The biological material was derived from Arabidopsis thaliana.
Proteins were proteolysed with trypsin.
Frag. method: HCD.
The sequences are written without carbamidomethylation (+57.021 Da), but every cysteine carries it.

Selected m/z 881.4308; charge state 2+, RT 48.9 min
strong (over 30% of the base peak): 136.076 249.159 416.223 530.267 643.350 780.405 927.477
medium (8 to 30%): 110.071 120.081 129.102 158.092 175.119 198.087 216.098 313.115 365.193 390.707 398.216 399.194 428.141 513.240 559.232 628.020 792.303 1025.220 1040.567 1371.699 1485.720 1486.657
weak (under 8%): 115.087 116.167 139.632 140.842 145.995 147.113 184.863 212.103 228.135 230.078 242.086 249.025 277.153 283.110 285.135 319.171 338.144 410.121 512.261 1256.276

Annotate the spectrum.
[(175.119, "y1 +R"), (319.171, "y3 +SG"), (416.223, "y4 +P"), (530.267, "y5 +N"), (643.350, "y6 +L"), (780.405, "y7 +H"), (390.707, "y7²⁺"), (927.477, "y8 +F"), (1040.567, "y9 +I"), (1485.720, "y13"), (277.153, "b2 +YL"), (158.092, "y1-NH3"), (398.216, "y4-H2O"), (399.194, "y4-NH3"), (512.261, "y5-H2O"), (513.240, "y5-NH3"), (249.159, "a2"), (198.087, "internal NT-H2O"), (212.103, "internal NP"), (216.098, "internal NT"), (228.135, "internal LN"), (230.078, "internal DN"), (285.135, "internal FH"), (365.193, "internal HLN"), (110.071, "imm. H"), (120.081, "imm. F"), (136.076, "imm. Y")]

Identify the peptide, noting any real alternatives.
YLDDNTIFHLNPSGR
ID confidence: 0.99

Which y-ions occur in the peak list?
y1, y3, y4, y5, y6, y7, y8, y9 and y13.

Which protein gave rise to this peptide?
S-adenosylmethionine synthase 3 (METK3, Q9SJL8), residues 223 to 237.

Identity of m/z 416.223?
Peak at m/z 416.223, assigned y4: the last 4 residues (PSGR), charge 1+.